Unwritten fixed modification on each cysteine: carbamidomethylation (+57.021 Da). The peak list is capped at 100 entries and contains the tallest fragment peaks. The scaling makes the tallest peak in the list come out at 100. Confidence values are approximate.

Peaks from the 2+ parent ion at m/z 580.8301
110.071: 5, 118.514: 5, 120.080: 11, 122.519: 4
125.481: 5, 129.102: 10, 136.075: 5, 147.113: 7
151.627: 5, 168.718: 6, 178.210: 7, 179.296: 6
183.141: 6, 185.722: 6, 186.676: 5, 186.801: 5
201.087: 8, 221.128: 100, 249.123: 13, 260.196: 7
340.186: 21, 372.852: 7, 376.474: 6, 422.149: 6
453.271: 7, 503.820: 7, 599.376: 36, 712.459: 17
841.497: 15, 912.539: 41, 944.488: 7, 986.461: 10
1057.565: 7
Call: TFAELPLEIK - almost certain
Formula: C55H89N11O16; Theoretical neutral mass: 1159.6489 Da; Error: -2.8 ppm; Matched intensity: 71%; Backbone bonds with an ion: 6 of 9; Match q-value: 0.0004; Protein: dITP/XTP pyrophosphatase (Fjoh_2403, A5FH89); Location: 162-171; Organism: Flavobacterium johnsoniae; Residues whose order the peaks leave open: T1-F2, P6-E8
Peaks accounted for: 120.080 (Imm-F), 129.102 (y1-H2O), 147.113 (y1), 201.087 (AE internal), 221.128 (a2), 249.123 (b2), 260.196 (y2), 340.186 (ELP internal), 453.271 (ELPL internal), 599.376 (y5), 712.459 (y6), 841.497 (y7), 912.539 (y8)

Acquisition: The analysed material came from Flavobacterium johnsoniae UW101. Sample details: strain: UW101; extract: SDS-PAGE gel bands, trypsin digest. Digestion was done with trypsin. These spectra were measured on Orbitrap Fusion Lumos.